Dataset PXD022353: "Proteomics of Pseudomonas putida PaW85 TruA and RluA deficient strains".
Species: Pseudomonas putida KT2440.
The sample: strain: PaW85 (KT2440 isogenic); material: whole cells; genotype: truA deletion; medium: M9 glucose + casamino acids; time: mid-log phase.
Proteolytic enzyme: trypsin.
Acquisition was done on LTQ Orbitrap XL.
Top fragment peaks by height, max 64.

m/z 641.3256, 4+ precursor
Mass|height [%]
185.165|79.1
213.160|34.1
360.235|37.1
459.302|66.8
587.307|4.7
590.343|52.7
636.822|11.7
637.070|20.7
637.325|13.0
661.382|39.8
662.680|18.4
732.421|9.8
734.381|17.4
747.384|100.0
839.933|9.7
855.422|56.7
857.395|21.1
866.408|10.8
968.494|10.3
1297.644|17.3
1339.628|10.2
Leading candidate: ESFNVHGISTGEVKMDVAAMVGRK (probable)
Calculated mass: 2561.2730 Da
Precursor mass error: +0.1 ppm
Backbone bonds with an ion: 9 of 23
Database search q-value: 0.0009
Precursor neutral mass: 2561.273 Da
Fragment annotation: 360.24 [y3+], 459.30 [y4+], 590.34 [y5+], 661.38 [y6+], 732.42 [y7+], 839.93 [y16++], 662.68 [y19+++], 587.31 [y22++++], 866.41 [b16++], 1339.63 [b13-H2O+], 857.40 [b16-H2O++], 636.82 [p-H2O++++], 637.07 [p-NH3++++], 637.33 [p-NH3++++ M+1]